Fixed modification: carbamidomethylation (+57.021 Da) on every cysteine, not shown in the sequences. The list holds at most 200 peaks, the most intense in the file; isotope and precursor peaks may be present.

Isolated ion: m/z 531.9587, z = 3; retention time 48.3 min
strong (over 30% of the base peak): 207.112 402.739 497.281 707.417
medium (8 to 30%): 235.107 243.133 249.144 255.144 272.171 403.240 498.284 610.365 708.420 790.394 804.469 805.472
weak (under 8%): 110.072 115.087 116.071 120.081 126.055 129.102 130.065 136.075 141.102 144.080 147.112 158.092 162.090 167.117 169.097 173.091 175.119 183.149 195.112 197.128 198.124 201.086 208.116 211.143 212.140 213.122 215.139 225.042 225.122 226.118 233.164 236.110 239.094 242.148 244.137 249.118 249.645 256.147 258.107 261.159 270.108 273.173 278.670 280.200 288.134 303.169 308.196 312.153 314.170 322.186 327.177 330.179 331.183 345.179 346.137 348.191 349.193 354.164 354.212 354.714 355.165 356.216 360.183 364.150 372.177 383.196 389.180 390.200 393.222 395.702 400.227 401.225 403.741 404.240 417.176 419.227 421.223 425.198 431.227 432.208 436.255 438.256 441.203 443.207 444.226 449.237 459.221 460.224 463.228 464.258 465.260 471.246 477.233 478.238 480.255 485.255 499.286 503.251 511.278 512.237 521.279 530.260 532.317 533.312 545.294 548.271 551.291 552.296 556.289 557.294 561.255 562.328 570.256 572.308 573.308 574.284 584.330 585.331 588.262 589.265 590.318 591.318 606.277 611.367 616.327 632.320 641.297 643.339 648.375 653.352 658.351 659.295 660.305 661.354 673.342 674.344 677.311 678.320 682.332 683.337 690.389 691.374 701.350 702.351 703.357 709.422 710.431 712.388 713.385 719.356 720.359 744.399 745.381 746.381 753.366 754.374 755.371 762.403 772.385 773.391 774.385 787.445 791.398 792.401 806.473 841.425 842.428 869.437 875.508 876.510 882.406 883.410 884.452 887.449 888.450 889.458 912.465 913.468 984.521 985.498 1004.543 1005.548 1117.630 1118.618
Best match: SFLELEAPPLPQPR
Probability correct: 99%
Other contenders: n/a
Calculated mass: 1592.8562 Da | Precursor error: -1.2 ppm | Share of listed intensity explained: 84% | Bonds covered: 12 of 13 | Taxon: Homo sapiens | Order not fixed by the main ion series: S1-F2
Peak identities:
120.081 immonium F
141.102 internal AP-CO
158.092 y1-NH3
167.117 internal PP-CO
169.097 internal AP
173.091 internal EA-CO
175.119 y1
183.149 internal PL-CO
195.112 internal PP
198.124 internal PQ-CO
201.086 internal EA
207.112 a2
208.116 a2 isotope
211.143 internal PL
215.139 internal LE-CO
225.122 internal LE-H2O
226.118 internal PQ
233.164 internal FL-CO
235.107 b2
236.110 b2 isotope
243.133 internal LE
244.137 internal LE isotope
249.144 y4 2+
249.645 y4 2+ isotope
255.144 y2-NH3
256.147 y2-NH3 isotope
261.159 internal FL
272.171 y2
273.173 y2 isotope
308.196 internal PPL
314.170 internal LEA
330.179 b3-H2O
331.183 b3-H2O isotope
348.191 b3
349.193 b3 isotope
354.164 internal ELE-H2O
354.212 y6 2+
354.714 y6 2+ isotope
355.165 internal ELE-H2O isotope
356.216 internal LEL
372.177 internal ELE
390.200 internal FLE
400.227 y3
402.739 y7 2+
403.240 y7 2+ isotope
403.741 y7 2+ 2nd isotope
404.240 y7 2+ 3rd isotope
436.255 internal PLPQ
438.256 y8 2+
449.237 a4
459.221 b4-H2O
460.224 b4-H2O isotope
477.233 b4
478.238 b4 isotope
480.255 y4-NH3
485.255 internal LELE
497.281 y4
498.284 y4 isotope
499.286 y4 2nd isotope
572.308 b5-H2O
573.308 b5-H2O isotope
590.318 b5
591.318 b5 isotope
610.365 y5
611.367 y5 isotope
690.389 y6-NH3
701.350 b6-H2O
702.351 b6-H2O isotope
703.357 b6-H2O 2nd isotope
707.417 y6
708.420 y6 isotope
709.422 y6 2nd isotope
710.431 y6 3rd isotope
719.356 b6
720.359 b6 isotope
762.403 a7
772.385 b7-H2O
773.391 b7-H2O isotope
787.445 y7-NH3
790.394 b7
791.398 b7 isotope
792.401 b7 2nd isotope
804.469 y7
805.472 y7 isotope
806.473 y7 2nd isotope
869.437 b8-H2O
875.508 y8
876.510 y8 isotope
887.449 b8
888.450 b8 isotope
889.458 b8 2nd isotope
1004.543 y9
1005.548 y9 isotope
1117.630 y10

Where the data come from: Sample species: Homo sapiens. The peptides come from proteins digested with trypsin. Fragmented using HCD.